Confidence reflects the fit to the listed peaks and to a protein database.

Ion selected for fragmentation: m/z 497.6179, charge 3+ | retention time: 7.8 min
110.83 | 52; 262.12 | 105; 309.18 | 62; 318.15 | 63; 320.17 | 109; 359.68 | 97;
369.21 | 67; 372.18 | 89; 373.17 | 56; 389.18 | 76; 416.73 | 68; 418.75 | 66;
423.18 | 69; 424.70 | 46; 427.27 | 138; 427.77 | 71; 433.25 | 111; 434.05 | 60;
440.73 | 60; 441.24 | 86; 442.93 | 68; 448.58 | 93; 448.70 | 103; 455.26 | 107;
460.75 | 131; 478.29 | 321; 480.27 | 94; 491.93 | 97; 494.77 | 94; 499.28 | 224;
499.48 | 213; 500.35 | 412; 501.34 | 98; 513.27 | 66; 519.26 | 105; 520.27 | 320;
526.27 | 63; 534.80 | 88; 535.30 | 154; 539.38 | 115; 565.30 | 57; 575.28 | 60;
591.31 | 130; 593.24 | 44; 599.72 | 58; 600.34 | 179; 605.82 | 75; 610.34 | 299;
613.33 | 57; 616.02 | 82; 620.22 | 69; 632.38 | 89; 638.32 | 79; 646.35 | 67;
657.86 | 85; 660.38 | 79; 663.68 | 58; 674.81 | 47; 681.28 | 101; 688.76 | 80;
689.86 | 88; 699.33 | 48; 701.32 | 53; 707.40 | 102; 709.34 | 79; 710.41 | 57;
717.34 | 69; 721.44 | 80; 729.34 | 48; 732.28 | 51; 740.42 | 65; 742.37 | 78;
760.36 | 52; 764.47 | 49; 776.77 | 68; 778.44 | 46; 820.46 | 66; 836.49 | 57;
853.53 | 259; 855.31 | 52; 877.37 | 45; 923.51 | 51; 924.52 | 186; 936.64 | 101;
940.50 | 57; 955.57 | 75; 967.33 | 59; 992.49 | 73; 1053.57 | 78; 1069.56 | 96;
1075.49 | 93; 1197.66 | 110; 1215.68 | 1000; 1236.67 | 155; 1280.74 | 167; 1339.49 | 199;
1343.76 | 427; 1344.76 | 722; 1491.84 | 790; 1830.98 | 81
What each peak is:
ion	m/z
b6-NH3++	359.68
y7-NH3++	418.75
y7++	427.27
y4	500.35
b5	638.32
y7-NH3	836.49
y7	853.53
y10-H2O	1197.66
y10	1215.68
y11	1343.76
b11	1344.76
Peptide: FKFNTPQQPKKK (0.90)
Chemical formula: C70H111N19O17 | Theoretical neutral mass: 1489.8405 Da | Precursor mass error: -5.8 ppm | Matched intensity: 27% | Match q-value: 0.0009 | Protein match: Obg-like ATPase 1 (Ola1, Q9CZ30) | Residues: 385-396 | Taxon: Mus musculus | Residues whose order the peaks leave open: F3-T5, P6-Q8, P9-K11

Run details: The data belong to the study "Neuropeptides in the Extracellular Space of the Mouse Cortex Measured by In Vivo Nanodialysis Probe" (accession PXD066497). The sample was sourced from Mus musculus. Neuropeptides in the extracellular space of mouse primary somatosensory cortex were sampled in vivo with a membrane-free silicon nanodialysis probe and analysed by LC-MS (DDA-PASEF discovery, PRM-PASEF targeted). Somatosensory cortex tissue extracts were analysed by DDA to build a spectral library and to compare peptides with local mRNA expression. Dialysate: collected in capillaries, C18 ZipTip cleanup. Tissue: three-step extraction (water, acidified acetone, 0.25% formic acid). nanoElute C18 column (75 µm x 150 mm), 0.1% formic acid/acetonitrile gradient, timsTOF Pro, DDA-PASEF or PRM-PASEF. No protease step here; the peptides were measured undigested. Data acquired on timsTOF Pro.